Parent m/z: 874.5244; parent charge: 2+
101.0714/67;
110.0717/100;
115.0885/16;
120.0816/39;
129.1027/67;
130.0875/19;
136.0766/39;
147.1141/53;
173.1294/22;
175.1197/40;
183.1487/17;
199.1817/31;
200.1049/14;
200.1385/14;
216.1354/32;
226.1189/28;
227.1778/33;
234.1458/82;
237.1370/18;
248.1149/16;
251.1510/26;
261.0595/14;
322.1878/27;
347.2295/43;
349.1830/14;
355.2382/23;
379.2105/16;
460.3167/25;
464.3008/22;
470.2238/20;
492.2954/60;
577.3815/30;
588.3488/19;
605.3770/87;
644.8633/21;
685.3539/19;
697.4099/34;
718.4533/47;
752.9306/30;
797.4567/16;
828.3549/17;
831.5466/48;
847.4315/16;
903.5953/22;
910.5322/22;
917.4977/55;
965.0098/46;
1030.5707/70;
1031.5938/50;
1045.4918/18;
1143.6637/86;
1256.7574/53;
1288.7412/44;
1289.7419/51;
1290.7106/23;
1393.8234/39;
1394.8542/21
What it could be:
1) LLQHLLLAQEEILSK | 0.99
Mods: none; Chemical formula: C80H138N20O23; Theoretical neutral mass: 1747.0244 Da; Precursor mass error: +5.6 ppm; Bonds covered: 10 of 14; Neutral mass: 1747.034 Da
Ion assignments:
ion	m/z
Q immonium	101.0714
H immonium	110.0717
y1-H2O	129.1027
y1-NH3	130.0875
y1	147.1141
a2	199.1817
internal AQ	200.1049
y2-H2O	216.1354
b2	227.1778
y2	234.1458
internal HL	251.1510
y3	347.2295
b3	355.2382
internal LQH	379.2105
y4	460.3167
a4	464.3008
b4	492.2954
a5	577.3815
b5-NH3	588.3488
b5	605.3770
b11^2	644.8633
y12^2	697.4099
b6	718.4533
y13-NH3^2	752.9306
b7	831.5466
y8	917.4977
y9	1030.5707
y10	1143.6637
y11	1256.7574
b11	1288.7412
b11 13C	1289.7419
y12	1393.8234

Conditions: Species: Saccharomyces cerevisiae. Recorded for this sample: material: mitochondria; genotype: wild type; method: Orbitrap Exploris 480, DDA positive mode. The proteins were cleaved with trypsin. Fragmentation mode: HCD.